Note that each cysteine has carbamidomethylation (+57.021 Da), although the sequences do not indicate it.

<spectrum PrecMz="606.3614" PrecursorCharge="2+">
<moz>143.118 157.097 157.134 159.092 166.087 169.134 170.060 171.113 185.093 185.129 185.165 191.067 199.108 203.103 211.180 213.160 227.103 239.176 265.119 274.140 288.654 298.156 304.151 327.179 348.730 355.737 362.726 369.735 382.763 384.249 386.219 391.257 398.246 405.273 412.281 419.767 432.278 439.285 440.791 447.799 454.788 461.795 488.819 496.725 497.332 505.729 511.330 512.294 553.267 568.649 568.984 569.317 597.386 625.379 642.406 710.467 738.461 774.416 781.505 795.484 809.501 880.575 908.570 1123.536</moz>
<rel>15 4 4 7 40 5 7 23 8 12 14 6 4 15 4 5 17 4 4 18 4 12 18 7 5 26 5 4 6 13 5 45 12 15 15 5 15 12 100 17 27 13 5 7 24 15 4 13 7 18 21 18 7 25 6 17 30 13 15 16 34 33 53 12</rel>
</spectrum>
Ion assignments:
  191.067 y2 +GD
  304.151 y3 +I
  327.179 b3 +[+42.0106]-AGR
  512.294 b5 +GK
  625.379 b6 +L
  738.461 b7 +I
  369.735 b7(2+)
  809.501 b8 +A
  908.570 b9 +V
  454.788 b9(2+)
  511.330 b10(2+) +I
  597.386 a6
  710.467 a7
  781.505 a8
  880.575 a9
Peptide: [+42.0106]-AGRGKLIAVIGD
How sure: secure, 99%
Mods: acetylation on the N-terminus
Monoisotopic mass: 1210.7034 Da
Precursor error: +4.0 ppm
Intensity explained: 30%
Bonds covered: 7 of 11
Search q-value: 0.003
Source protein: V-type proton ATPase subunit F (Atp6v1f, Q9D1K2)
Species: Mus musculus

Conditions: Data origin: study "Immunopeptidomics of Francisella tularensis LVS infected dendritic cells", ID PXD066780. Undigested sample; no protease applied. Spectrometer: Q Exactive.